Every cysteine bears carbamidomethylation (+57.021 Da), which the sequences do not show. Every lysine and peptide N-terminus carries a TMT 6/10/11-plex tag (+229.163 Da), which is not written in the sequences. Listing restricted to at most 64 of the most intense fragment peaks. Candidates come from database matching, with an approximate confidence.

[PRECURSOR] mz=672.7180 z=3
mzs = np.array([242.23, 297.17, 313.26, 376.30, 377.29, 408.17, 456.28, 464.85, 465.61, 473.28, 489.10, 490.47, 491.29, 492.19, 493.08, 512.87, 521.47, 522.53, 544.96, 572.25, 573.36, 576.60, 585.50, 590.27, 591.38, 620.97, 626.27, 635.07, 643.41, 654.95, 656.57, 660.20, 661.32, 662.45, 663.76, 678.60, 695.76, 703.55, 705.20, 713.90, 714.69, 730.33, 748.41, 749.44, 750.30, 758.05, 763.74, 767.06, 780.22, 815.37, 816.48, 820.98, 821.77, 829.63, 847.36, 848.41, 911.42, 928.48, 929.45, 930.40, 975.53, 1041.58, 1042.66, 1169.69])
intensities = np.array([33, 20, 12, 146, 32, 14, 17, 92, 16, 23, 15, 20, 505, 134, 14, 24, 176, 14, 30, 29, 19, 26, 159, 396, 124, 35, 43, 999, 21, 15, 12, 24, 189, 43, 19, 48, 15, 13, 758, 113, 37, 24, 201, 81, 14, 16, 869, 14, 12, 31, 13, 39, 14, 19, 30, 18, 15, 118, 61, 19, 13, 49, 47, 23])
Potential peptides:
#1 DIDANGILQVSAVDK, probability 0.99
Mods: only the fixed ones
Elemental formula: C82[13C]8H152N20[15N]2O29
Monoisotopic mass: 2015.1305 Da
Precursor error: +0.8 ppm
Intensity explained: 88%
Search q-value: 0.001
From protein: Heat shock cognate 70 kDa protein (PAPYR_3570, A0ABQ8ULX2)
Peptide ends: one end was not made by the enzyme
Assignments: 635.07 b10²⁺; 763.74 b13²⁺; 705.20 b12-H2O²⁺; 491.29 y2; 590.27 y3; 748.41 y5; 661.32 y4; 521.47 b8²⁺; 585.50 b9²⁺; 376.30 y1; 492.19 y2 M+1; 591.38 y3 M+1; 928.48 b7; 464.85 b7²⁺; 749.44 y5 M+1; 929.45 b7 M+1; 1041.58 b8; 662.45 y4 M+1; 626.27 b4-H2O; 820.98 b14²⁺; 620.97 y10-H2O²⁺; 377.29 y1 M+1; 815.37 b6; 847.36 y6; 544.96 y8²⁺; 572.25 y3-H2O; 1169.69 b9; 473.28 y2-H2O; 643.41 y4-H2O; 848.41 y6 M+1; 975.53 y7; 816.48 b6 M+1

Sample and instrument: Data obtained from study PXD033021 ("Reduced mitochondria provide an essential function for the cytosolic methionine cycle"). Origin (species): Paratrimastix pyriformis. Sample conditions: material: cells; tmt channels: differential centrifugation subcellular fractions (LOPIT). The enzyme used for digestion was trypsin. The mass spectrometer used was Orbitrap Fusion, with CID as the fragmentation method. Fragment m/z values are accurate only to about 0.5.